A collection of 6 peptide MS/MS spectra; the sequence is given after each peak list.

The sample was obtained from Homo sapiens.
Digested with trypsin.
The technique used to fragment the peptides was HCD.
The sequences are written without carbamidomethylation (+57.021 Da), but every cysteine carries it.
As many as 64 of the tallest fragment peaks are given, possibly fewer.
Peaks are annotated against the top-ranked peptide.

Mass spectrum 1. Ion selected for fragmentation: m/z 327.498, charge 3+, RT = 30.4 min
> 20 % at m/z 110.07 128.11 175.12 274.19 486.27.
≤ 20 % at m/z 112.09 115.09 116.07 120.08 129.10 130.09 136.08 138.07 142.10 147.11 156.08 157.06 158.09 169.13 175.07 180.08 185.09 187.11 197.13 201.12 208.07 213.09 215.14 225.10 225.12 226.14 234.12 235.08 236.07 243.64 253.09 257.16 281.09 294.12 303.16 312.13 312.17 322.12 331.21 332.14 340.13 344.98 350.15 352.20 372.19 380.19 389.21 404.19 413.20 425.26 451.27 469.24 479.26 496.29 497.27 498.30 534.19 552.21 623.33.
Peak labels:
imm H: 110.07
imm R-NH3: 112.09
a(1): 128.11
y(1)-NH3: 158.09
y(1): 175.12
int PD-CO: 185.09
int PD: 213.09
a(2): 215.14
int DH-CO: 225.10
b(2)-H2O: 225.12
y(4)²⁺: 243.64
int DH: 253.09
y(2)-NH3: 257.16
y(2): 274.19
y(5)-H2O²⁺: 303.16
y(5)²⁺: 312.17
int SDH-H2O: 322.12
int SDH: 340.13
int DHP: 350.15
y(3)-NH3: 372.19
y(3): 389.21
y(7)-H2O²⁺: 404.19
y(7)²⁺: 413.20
y(4)-NH3: 469.24
y(4): 486.27
y(5): 623.33
Candidate peptides:
  [+42.0106]-LSDHPDVR 99%
Modifications: acetylation on the N-terminus
Elemental formula: C41H65N13O15
Source protein: Cytosolic 10-formyltetrahydrofolate dehydrogenase (ALDH1L1, O75891)
Measured neutral mass: 979.472 Da

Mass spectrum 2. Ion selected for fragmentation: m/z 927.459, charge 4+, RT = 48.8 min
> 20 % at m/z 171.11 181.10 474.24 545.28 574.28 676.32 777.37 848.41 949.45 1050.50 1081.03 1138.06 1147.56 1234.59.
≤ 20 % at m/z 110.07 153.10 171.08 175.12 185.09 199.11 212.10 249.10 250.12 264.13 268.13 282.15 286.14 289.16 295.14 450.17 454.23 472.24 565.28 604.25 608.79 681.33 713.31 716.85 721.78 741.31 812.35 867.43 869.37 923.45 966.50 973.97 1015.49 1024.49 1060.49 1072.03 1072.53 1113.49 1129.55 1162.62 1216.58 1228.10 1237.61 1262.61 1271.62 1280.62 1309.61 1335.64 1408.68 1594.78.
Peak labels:
imm H: 110.07
int PT-CO: 171.11
y(1): 175.12
int PT-H2O: 181.10
int SP: 185.09
int PT: 199.11
int NP: 212.10
b(2): 249.10
int PTS-H2O: 268.13
int PTS: 286.14
y(2): 289.16
b(4): 450.17
int PTTAT: 472.24
y(4): 474.24
y(5): 545.28
y(11)-H2O²⁺: 565.28
y(11)²⁺: 574.28
b(6): 604.25
y(12)-H2O²⁺: 608.79
y(6): 676.32
a(7): 713.31
y(14)²⁺: 716.85
b(7): 741.31
y(7): 777.37
b(8): 812.35
y(8): 848.41
b(9): 869.37
b(18)²⁺: 923.45
y(9): 949.45
b(19)²⁺: 973.97
b(20)-H2O²⁺: 1015.49
b(20)²⁺: 1024.49
y(10): 1050.50
b(21)-H2O²⁺: 1072.03
b(21)-NH3²⁺: 1072.53
b(21)²⁺: 1081.03
b(11): 1113.49
y(11)-H2O: 1129.55
b(22)²⁺: 1138.06
y(11): 1147.56
y(12)-H2O: 1216.58
b(24)-H2O²⁺: 1228.10
y(12): 1234.59
b(25)-H2O²⁺: 1271.62
b(25)²⁺: 1280.62
b(13): 1309.61
y(13): 1335.64
b(14): 1408.68
b(16): 1594.78
Candidate peptides:
  [-17.0265]-QHSNPGHAGPFPVVSVHNTTINPTSPTTATMANANR 99%
Modifications: cyclisation to pyroglutamate on the N-terminus
Elemental formula: C158H244N50O52S
Source protein: E3 ubiquitin-protein ligase TRIM33 (TRIM33, Q9UPN9)
Measured neutral mass: 3705.807 Da

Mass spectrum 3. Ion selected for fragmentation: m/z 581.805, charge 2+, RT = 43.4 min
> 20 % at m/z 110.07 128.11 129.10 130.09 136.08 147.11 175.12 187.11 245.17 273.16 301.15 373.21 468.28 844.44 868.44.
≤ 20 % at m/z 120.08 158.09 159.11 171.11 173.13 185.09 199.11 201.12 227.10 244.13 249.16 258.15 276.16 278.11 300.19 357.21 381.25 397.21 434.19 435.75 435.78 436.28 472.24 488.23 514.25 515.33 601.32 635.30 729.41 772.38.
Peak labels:
a(1): 128.11
y(1)-H2O: 129.10
y(1)-NH3: 130.09
imm Y: 136.08
y(1): 147.11
int PE-CO: 199.11
int PE: 227.10
int DK: 244.13
y(2)-H2O: 258.15
y(2): 276.16
b(2)-H2O: 301.15
int DKI: 357.21
y(3): 373.21
b(3): 434.19
int DKID: 472.24
y(4): 488.23
y(5): 601.32
y(6): 729.41
b(6)-H2O: 772.38
y(7): 844.44
Candidate peptides:
  [+42.0106]-LYDKIDPEK 99%
Modifications: acetylation on the N-terminus
Elemental formula: C53H83N11O18
Source protein: Acyl carrier protein, mitochondrial (NDUFAB1, O14561)
Measured neutral mass: 1161.595 Da

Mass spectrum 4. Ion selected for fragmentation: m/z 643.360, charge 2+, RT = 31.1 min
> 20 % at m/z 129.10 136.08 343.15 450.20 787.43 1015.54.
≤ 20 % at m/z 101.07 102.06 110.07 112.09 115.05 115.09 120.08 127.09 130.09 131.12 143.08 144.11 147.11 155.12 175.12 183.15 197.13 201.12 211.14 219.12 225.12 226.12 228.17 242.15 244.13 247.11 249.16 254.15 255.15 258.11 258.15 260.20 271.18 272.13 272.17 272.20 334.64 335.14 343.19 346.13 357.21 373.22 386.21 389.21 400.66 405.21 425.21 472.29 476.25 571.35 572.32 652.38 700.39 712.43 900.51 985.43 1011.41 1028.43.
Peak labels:
imm E: 102.06
imm R-NH3: 112.09
a(1): 115.09
b(1): 143.08
y(1): 175.12
b(2)-NH3: 254.15
y(2)-NH3: 255.15
b(2): 271.18
y(2): 272.17
int KDI: 357.21
y(3): 373.22
b(3): 386.21
y(4): 472.29
y(5): 571.35
y(10)²⁺: 572.32
y(6): 700.39
y(7): 787.43
y(8): 900.51
y(9): 1015.54
Candidate peptides:
  [+43.0058]-VKDISEVVTPR 99%
Modifications: carbamylation on the N-terminus
Elemental formula: C55H96N16O19
Source protein: Complement factor B (CFB, P00751)
Measured neutral mass: 1284.705 Da

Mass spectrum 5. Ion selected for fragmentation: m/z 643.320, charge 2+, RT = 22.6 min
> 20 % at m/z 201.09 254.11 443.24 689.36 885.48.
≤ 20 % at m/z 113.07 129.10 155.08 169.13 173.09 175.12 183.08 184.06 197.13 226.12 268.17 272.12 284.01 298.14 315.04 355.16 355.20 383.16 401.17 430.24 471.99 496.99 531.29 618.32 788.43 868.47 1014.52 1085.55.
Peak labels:
int PV-CO: 169.13
a(2): 173.09
y(1): 175.12
b(2)-H2O: 183.08
int PV: 197.13
b(2): 201.09
b(3)-H2O: 254.11
int PVA: 268.17
b(3): 272.12
int AEP: 298.14
int PVAS: 355.20
b(4)-H2O: 383.16
b(4): 401.17
y(4): 430.24
y(9)²⁺: 443.24
y(5): 531.29
y(6): 618.32
y(7): 689.36
y(8): 788.43
y(9): 885.48
y(10): 1014.52
y(11): 1085.55
Candidate peptides:
  [+42.0106]-SAAEPVASTPASR 90%
Modifications: acetylation on the N-terminus
Elemental formula: C53H88N16O21
Source protein: Casein kinase I isoform epsilon (CSNK1E, P49674)
Measured neutral mass: 1284.625 Da

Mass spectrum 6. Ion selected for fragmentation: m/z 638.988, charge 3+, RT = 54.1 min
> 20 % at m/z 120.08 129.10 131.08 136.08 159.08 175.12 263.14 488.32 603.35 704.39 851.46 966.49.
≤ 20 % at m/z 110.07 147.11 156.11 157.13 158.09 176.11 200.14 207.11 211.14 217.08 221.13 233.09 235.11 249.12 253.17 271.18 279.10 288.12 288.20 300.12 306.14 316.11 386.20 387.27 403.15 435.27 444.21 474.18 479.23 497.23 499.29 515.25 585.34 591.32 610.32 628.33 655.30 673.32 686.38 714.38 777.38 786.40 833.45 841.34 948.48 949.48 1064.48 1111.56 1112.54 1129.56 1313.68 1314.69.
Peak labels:
imm F: 120.08
a(2): 131.08
imm Y: 136.08
y(1)-NH3: 158.09
b(2): 159.08
y(1): 175.12
int AK: 200.14
int TD: 217.08
int FT-CO: 221.13
int FT: 249.12
y(2)-NH3: 271.18
int YD: 279.10
b(3): 288.12
y(2): 288.20
int AED: 316.11
int DAKA: 386.20
y(3): 387.27
b(4): 403.15
int EDAK: 444.21
b(5): 474.18
y(4): 488.32
y(5)-H2O: 585.34
y(5): 603.35
b(7)-H2O: 655.30
b(7): 673.32
y(6)-H2O: 686.38
y(6): 704.39
b(8): 786.40
y(7)-H2O: 833.45
y(7): 851.46
y(8)-H2O: 948.48
y(8): 966.49
b(10): 1064.48
y(9): 1129.56
y(11): 1313.68
y(11)+i: 1314.69
Candidate peptides:
  SAEDAKAIYDFTDTVIR 99%
Modifications: none
Elemental formula: C84H131N21O30
Source protein: [Pyruvate dehydrogenase (acetyl-transferring)] kinase isozyme 1, mitochondrial (PDK1, Q15118)
Measured neutral mass: 1913.942 Da